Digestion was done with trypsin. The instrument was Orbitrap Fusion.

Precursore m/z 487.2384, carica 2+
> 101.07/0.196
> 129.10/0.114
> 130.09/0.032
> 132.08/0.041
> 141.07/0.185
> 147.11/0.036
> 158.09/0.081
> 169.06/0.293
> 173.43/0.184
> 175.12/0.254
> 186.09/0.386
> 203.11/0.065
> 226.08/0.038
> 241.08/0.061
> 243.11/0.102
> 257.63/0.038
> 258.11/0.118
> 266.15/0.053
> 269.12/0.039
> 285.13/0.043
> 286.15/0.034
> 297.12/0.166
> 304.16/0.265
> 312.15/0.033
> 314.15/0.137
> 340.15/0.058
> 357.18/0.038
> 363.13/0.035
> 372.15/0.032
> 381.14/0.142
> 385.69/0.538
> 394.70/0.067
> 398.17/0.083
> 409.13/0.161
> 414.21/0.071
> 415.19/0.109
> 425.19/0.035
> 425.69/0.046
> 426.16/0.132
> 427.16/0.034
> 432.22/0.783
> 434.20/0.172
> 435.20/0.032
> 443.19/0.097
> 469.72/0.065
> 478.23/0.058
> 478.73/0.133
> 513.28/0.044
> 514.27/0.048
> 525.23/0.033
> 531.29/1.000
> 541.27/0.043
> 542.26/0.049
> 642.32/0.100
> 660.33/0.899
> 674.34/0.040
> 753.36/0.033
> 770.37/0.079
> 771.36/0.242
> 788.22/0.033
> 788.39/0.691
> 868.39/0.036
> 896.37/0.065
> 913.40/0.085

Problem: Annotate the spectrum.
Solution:
175.12  y1
304.16  y2
432.22  y3
531.29  y4
266.15  y4^2+
660.33  y5
788.39  y6
394.70  y6^2+
186.09  b2
314.15  b3
414.21  y3-H2O
415.19  y3-NH3
513.28  y4-H2O
514.27  y4-NH3
257.63  y4-NH3^2+
642.32  y5-H2O
770.37  y6-H2O
771.36  y6-NH3
385.69  y6-H2O^2+
169.06  b2-NH3
297.12  b3-NH3
426.16  b4-NH3
525.23  b5-NH3
158.09  a2
286.15  a3
478.23  precursor-H2O^2+
243.11  NQ internal
258.11  QE internal
357.18  QEV internal
372.15  NQE internal
101.07  imm(Q)

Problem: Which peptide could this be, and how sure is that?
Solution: ANQEVQER - confident, 99%

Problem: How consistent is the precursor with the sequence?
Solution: The theoretical m/z is 487.2385, which gives an error of -0.2 ppm.

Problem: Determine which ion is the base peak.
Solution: m/z: 531.29 | Ion: y4 | Description: the last 4 residues (VQER), charge 1+

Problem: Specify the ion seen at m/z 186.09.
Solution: What appears at m/z 186.09 is b2, namely the first 2 residues (AN), charge 1+.

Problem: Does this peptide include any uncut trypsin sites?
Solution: No missed cleavages.